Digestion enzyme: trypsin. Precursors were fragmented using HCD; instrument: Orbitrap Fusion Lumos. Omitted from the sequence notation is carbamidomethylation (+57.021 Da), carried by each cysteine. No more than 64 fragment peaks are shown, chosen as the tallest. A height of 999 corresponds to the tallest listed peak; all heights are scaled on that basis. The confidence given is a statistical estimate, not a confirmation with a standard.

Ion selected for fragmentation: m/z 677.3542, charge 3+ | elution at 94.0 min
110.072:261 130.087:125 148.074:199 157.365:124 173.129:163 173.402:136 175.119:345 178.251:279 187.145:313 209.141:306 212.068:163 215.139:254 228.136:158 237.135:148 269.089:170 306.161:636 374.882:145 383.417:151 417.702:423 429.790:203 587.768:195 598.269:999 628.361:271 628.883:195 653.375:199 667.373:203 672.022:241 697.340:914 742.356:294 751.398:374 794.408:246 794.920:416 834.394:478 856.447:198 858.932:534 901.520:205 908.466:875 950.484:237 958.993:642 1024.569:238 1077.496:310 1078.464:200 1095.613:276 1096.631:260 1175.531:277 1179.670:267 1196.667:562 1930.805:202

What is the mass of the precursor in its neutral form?
2029.041 Da. Working: subtract the proton mass 1.00728 from the m/z, then multiply by 3.

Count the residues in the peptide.
18 residues in total.

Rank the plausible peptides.
LTVEARPSVAATHVYEMR
Match probability: 99%
Next best: n/a

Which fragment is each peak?
immonium H 110.072, y1 175.119, a2 187.145, int HV-CO 209.141, b2 215.139, int HV 237.135, y2 306.161, y6²⁺ 417.702, y4 598.269, b13²⁺ 667.373, y5 697.340, y14²⁺ 794.408, y6 834.394, y15²⁺ 858.932, y16²⁺ 908.466, y17-NH3²⁺ 950.484, y17²⁺ 958.993, b10 1024.569, b11 1095.613, b12 1196.667

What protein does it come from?
Vitellogenin-1 (vit-1, P55155), residues 871 to 888 (shared; other genes: 1).

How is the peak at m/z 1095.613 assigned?
The signal at m/z 1095.613 corresponds to b11, namely the first 11 residues (LTVEARPSVAA), charge 1+.

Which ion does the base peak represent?
That's y4 at m/z 598.269, in other words the last 4 residues (YEMR), charge 1+.

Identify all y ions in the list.
y1, y2, y4, y5, y6, y14, y15, y16 and y17.